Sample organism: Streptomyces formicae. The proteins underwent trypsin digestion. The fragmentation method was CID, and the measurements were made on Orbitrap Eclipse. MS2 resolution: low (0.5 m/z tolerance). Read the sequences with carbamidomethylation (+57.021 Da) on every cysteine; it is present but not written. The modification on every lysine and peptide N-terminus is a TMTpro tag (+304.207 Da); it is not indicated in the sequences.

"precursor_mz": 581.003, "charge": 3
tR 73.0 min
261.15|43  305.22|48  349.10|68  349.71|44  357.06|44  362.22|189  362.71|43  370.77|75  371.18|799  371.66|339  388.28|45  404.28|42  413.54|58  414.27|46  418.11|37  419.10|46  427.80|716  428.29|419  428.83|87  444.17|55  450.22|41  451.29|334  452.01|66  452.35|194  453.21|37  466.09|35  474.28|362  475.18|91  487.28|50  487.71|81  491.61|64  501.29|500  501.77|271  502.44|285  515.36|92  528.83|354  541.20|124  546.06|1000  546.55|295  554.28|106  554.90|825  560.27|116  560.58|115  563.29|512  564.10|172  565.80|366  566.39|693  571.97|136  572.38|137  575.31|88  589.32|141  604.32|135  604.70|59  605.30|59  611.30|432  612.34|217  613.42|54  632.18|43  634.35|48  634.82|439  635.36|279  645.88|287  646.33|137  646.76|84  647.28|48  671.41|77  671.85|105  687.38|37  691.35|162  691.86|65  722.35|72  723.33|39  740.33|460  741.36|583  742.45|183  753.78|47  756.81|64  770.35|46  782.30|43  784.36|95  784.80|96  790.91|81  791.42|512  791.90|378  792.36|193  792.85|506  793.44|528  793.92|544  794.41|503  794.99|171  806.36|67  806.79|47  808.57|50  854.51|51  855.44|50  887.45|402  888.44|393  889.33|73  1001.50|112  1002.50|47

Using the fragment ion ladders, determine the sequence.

With a charge of 3+, the precursor at m/z 581.003 amounts to 1739.987 Da as a neutral molecule.

y ions in order from the C-terminus, measured from water plus a proton (19.018):
y1 451.29: +432.27 = K(+304.21)
y2 611.30: +160.01 = C(+57.02)
y3 740.33: +129.03 = E
y4 887.45: +147.12 = F
What is left from the last y ion to MH+: 853.54 = unidentified residues

b ions in order from the N-terminus, measured from a proton (1.007):
b1 404.28: +403.27 = V with the terminal +304.21
b3 604.32: +200.04 = possibly A + E, or L/I + S, or T + V
b4 741.36: +137.04 = H
b5 854.51: +113.15 = L/I
b6 1001.50: +146.99 = F
What is left from the last b ion to MH+ less water: 721.48 = unidentified residues

Reading, N- to C-terminus: V[200.04 Da]HLFECK (unresolved stretches are given as masses). Read L as L or I.

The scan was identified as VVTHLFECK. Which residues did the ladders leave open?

200.04 Da is VT, whose residues add up to 200.116.
Total: 1739.989 Da calculated, 1739.987 Da from the precursor.

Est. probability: 0.99
Peak labels:
ion	m/z
y1	451.29
y2	611.30
y3	740.33
y4	887.45
y4 2+	444.17
b1	404.28
b3	604.32
b4	741.36
b4 2+	371.18
b5	854.51
b5 2+	427.80
b6	1001.50
b6 2+	501.77
b7 2+	565.80
b8 2+	645.88
y3-H2O	722.35
y6-H2O 2+	560.27
b4-H2O 2+	362.22
y2 isotope	612.34
b4 isotope	742.45
b6 isotope	1002.50